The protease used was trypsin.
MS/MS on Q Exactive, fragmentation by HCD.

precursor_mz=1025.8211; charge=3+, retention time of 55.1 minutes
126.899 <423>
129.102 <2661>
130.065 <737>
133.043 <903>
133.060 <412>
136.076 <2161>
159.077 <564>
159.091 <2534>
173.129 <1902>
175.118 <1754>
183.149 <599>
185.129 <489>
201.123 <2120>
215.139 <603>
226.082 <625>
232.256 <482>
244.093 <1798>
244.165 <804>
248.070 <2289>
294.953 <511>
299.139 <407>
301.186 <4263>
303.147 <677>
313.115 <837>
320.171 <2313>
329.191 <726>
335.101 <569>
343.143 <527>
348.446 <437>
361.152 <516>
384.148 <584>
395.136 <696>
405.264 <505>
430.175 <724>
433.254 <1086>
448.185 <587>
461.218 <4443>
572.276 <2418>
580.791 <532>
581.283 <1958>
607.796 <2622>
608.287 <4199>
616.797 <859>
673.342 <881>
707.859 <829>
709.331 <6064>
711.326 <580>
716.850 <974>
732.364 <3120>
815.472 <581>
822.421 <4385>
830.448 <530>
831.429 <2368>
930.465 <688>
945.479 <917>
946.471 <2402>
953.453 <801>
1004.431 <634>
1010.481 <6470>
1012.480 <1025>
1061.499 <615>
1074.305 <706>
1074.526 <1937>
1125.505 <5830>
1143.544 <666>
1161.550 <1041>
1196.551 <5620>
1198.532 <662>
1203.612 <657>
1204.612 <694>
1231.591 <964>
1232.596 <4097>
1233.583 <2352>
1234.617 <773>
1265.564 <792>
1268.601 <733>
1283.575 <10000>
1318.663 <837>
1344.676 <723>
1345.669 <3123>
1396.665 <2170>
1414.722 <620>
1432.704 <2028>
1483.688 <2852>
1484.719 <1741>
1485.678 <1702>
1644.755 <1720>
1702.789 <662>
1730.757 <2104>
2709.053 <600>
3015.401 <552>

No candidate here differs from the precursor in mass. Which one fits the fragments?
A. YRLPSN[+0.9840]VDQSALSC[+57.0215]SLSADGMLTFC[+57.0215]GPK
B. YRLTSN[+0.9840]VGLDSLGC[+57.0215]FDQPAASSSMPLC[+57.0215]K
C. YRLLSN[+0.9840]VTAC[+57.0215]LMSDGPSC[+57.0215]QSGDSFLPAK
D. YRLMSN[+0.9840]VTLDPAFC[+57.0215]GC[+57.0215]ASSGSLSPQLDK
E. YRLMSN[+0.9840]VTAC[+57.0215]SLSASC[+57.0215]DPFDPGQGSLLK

Option A, YRLPSN[+0.9840]VDQSALSC[+57.0215]SLSADGMLTFC[+57.0215]GPK.

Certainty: 0.95
Interpreted peaks: y12 1283.575; y9 1010.481; y6 709.331; y10 1125.505; y11 1196.551; y4 461.218; y7 822.421; y3 301.186; y5 608.287; b11 1232.596; b12 1345.669; b6 732.364; y14 1483.688; y1-H2O 129.102; b11-H2O++ 607.796; b10-H2O++ 572.276; b8 946.471; b7 831.429; b2 320.171; int. SC[+57.0215] 248.070; y13 1396.665; immonium Y 136.076; int. LS 201.123; y16 1730.757; b13 1432.704; b10++ 581.283; b9 1074.526; int. LS-CO 173.129; int. DQ 244.093; b3 433.254; b10 1161.550; b13++ 716.850; immonium C(cam) 133.043; b12++ 673.342; b11++ 616.797; b13-H2O++ 707.859; y2 244.165; y8 953.453; y12-H2O 1265.564; b2-NH3 303.147; b10-H2O 1143.544; int. LT 215.139; int. LSC[+57.0215]S 448.185; int. SC[+57.0215]S 335.101; int. SA 159.077; int. LSC[+57.0215]-H2O 343.143; int. LSC[+57.0215] 361.152; a3 405.264; int. AL 185.129